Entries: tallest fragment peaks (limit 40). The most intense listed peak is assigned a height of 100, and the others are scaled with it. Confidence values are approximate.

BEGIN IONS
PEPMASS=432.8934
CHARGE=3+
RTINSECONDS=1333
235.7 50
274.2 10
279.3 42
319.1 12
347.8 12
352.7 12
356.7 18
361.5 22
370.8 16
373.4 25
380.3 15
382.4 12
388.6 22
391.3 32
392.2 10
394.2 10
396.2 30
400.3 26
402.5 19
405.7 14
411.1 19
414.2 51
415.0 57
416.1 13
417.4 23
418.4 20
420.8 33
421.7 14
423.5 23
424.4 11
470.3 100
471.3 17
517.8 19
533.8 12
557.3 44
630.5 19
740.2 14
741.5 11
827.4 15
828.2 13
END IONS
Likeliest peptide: DM[Oxidation]KYSVSPVVR (confidence 0.99)
PTMs: oxidation on M2; Precursor mass error: +3.1 ppm; Matched intensity: 46%; Protein match: Elongation factor 2 (Tb10.70.2650, Q38BE4); Residues: 482-492; Residues the ladder does not order: D1-M2, Y4-V6, V10-R11
Assigned peaks:
- y4, 470.3
- b7^2+, 414.2
- y4^2+, 235.7
- y5, 557.3
- y5^2+, 279.3
- b3, 391.3
- y3, 373.4
- y9^2+, 517.8
- y4 isotope, 471.3
- b6^2+, 370.8
- b7, 827.4
- b3 isotope, 392.2
- y2, 274.2

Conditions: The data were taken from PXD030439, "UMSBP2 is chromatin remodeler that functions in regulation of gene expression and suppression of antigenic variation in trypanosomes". The sample under study is from Trypanosoma brucei. Recorded for this sample: material: cell lysate; treatment: affinity pull-down with TbUMSBP2 bait; extract: high-salt eluate, SDS-PAGE gel band, tryptic digest. Digest: trypsin. Measured on LTQ Orbitrap (CID). Expect fragment mass errors of up to 0.5 m/z.